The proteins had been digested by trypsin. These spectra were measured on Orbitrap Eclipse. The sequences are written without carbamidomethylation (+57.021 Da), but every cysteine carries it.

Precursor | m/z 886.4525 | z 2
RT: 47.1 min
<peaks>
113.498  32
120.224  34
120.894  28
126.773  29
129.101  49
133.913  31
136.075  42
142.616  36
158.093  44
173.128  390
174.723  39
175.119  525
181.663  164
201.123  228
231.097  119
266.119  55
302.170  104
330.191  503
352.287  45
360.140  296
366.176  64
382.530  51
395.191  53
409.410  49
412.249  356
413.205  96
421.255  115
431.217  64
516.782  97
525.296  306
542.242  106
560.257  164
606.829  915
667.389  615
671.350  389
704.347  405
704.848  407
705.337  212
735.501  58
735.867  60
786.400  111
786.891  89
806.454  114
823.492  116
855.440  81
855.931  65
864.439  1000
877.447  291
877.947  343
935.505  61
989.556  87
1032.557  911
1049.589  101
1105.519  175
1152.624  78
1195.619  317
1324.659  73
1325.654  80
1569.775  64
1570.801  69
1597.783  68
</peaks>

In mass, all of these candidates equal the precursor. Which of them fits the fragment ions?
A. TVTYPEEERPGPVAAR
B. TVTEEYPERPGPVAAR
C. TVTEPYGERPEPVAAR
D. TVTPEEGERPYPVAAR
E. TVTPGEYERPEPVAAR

Which one? B, TVTEEYPERPGPVAAR. A count of matched b and y ions gives 10 for A, 16 for B, 8 for C, 6 for D and 6 for E.

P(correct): 99%
Fragment assignments: [(606.829, "y11²⁺"), (1032.557, "y10-NH3"), (667.389, "y7"), (175.119, "y1"), (173.128, "a2"), (671.350, "y12²⁺"), (412.249, "y8²⁺"), (877.947, "prec-NH3²⁺"), (1195.619, "y11-NH3"), (525.296, "y10²⁺"), (360.140, "int. TEE"), (877.447, "prec-H2O²⁺"), (201.123, "b2"), (1105.519, "b9"), (560.257, "b5"), (231.097, "int. TE"), (823.492, "y8"), (806.454, "y8-NH3"), (786.400, "y14²⁺"), (542.242, "b5-H2O"), (302.170, "b3"), (1049.589, "y10"), (516.782, "y10-NH3²⁺"), (413.205, "b4-H2O"), (1325.654, "y12-NH3+i"), (1324.659, "y12-NH3"), (1597.783, "b15"), (431.217, "b4"), (935.505, "y9-NH3"), (735.867, "y13²⁺"), (158.093, "y1-NH3"), (136.075, "immonium Y")]